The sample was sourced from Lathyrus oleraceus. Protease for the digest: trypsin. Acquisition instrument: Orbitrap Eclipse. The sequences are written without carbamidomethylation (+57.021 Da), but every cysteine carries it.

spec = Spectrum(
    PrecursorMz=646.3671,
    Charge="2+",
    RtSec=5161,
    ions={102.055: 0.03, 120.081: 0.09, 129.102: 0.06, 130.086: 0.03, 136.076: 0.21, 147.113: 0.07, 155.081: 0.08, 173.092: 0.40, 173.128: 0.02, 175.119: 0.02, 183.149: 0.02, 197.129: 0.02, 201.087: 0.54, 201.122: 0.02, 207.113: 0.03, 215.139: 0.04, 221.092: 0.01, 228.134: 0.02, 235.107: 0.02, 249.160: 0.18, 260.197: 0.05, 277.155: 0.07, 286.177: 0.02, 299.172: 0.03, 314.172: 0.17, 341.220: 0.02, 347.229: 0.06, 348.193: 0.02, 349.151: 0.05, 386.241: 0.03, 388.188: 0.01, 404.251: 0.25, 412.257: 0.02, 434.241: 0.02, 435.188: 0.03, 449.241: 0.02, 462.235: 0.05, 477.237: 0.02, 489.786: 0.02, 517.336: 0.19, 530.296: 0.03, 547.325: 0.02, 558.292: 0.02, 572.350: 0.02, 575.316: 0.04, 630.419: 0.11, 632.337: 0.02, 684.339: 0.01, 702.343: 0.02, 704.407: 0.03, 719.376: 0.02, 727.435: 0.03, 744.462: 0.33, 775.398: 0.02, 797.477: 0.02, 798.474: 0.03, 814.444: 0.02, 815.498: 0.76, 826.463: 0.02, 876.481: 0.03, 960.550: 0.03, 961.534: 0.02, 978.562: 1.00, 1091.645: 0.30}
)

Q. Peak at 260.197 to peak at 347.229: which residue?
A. The observed gap, 87.032, agrees with the residue mass of serine (S), 87.032.

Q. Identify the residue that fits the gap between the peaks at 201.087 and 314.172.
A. gap=113.085; residue=leucine or isoleucine (L/I); residue mass=113.084

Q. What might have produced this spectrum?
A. AEIYANLLGSLK
Estimated confidence: 99%
Alternatives: none

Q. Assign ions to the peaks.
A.
ion	m/z
y1	147.113
y2	260.197
y3	347.229
y4	404.251
y5	517.336
y6	630.419
y7	744.462
y8	815.498
y9	978.562
y9^2	489.786
y10	1091.645
b2	201.087
b3	314.172
b4	477.237
b7	775.398
y1-H2O	129.102
y1-NH3	130.086
y4-H2O	386.241
y7-NH3	727.435
y8-NH3	798.474
y9-H2O	960.550
y9-NH3	961.534
a2	173.092
a3	286.177
a4	449.241
int(SL-CO)	173.128
int(SL)	201.122
int(YA-CO)	207.113
int(NL)	228.134
int(YA)	235.107
int(IY-CO)	249.160
int(IY)	277.155
int(ANL)	299.172
int(NLL)	341.220
int(IYA)	348.193
int(YAN)	349.151
int(ANLL)	412.257
int(IYAN)	462.235
Imm-E	102.055
Imm-Y	136.076

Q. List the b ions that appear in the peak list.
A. b2, b3, b4 and b7.

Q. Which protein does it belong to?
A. Large ribosomal subunit protein uL10c (KIW84_040229, A0A9D4X4R9, Pisum sativum), residues 187 to 198.

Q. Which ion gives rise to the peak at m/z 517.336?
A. That peak, m/z 517.336, is y5: the last 5 residues (LGSLK), charge 1+.

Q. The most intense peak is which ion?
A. That's y9 at m/z 978.562, in other words the last 9 residues (YANLLGSLK), charge 1+.